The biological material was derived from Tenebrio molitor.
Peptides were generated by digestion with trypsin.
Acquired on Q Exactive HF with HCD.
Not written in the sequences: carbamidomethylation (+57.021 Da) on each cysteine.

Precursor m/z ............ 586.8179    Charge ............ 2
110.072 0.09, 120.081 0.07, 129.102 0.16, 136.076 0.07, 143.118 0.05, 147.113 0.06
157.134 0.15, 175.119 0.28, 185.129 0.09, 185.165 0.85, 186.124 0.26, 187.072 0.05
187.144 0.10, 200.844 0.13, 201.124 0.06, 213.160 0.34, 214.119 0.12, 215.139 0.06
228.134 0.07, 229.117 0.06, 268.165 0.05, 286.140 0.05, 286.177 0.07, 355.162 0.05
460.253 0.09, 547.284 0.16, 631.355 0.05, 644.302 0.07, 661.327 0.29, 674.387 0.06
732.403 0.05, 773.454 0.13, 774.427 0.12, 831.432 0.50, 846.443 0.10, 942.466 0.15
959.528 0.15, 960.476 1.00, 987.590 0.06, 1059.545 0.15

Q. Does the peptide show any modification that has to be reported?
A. The answer is no.

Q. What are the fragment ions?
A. 175.119: y1+; 460.253: y4+; 547.284: y5+; 661.327: y6+; 831.432: y8+; 960.476: y9+; 1059.545: y10+; 213.160: b2+; 644.302: y6-NH3+; 942.466: y9-H2O+; 185.165: a2+; 187.072: int. EG; 201.124: int. VE-CO; 228.134: int. LN; 229.117: int. VE; 286.140: int. VEG

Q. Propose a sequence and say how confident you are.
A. IVEGLNSGLDR (near certain)

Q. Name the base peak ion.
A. Ion y9+ is the peak at m/z 960.476: the last 9 residues (EGLNSGLDR), charge 1+.

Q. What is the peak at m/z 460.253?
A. The ion y4+ gives the peak at m/z 460.253; it corresponds to the last 4 residues (GLDR), charge 1+.

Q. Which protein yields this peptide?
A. Apolipophorin (GEV33_014302, A0A8J6LD42), residues 776 to 786.

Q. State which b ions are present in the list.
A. b2.